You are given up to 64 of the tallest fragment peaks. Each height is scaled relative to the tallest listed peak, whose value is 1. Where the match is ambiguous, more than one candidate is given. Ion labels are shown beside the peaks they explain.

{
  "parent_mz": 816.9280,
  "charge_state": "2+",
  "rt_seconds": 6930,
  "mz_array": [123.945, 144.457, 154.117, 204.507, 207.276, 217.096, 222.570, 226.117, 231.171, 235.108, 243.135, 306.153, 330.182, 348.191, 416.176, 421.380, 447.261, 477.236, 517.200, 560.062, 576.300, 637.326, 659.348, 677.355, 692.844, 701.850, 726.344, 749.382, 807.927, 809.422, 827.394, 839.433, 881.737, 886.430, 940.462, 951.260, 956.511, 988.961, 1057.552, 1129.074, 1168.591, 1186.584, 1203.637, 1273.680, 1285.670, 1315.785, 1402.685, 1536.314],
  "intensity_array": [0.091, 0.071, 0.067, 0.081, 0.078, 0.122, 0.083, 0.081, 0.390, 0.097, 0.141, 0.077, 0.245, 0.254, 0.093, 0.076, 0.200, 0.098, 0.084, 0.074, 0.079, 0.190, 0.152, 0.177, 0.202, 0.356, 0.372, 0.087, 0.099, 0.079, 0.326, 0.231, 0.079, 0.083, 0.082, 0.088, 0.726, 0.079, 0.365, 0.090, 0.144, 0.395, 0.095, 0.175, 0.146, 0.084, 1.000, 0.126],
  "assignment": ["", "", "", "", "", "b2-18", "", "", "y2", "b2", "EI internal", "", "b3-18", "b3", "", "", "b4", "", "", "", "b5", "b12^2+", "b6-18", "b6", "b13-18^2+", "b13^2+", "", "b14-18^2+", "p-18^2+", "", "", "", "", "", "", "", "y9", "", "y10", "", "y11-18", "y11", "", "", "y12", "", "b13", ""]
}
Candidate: FSLVETPGKNEAEIV, 99%
Elemental formula: C73H117N17O25 | Precursor error: +0.5 ppm | Intensity explained: 65% | Cleavages seen: 7 of 14 | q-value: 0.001 | Protein match: Mitochondrial acidic protein MAM33 (MAM33, P40513) | Organism: Saccharomyces cerevisiae | Measured neutral mass: 1631.841 Da | Cleavage: one end was not made by the enzyme | Residues whose order the peaks leave open: F1-S2, P7-A12, I14-V15

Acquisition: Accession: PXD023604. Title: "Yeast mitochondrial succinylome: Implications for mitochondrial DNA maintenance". organism=Saccharomyces cerevisiae. Sample conditions: material: mitochondria (mitoplasts); genotype: wild type; extract: anti-succinyllysine enrichment. Digestion: trypsin. Spectra were recorded on LTQ Orbitrap Elite using HCD fragmentation.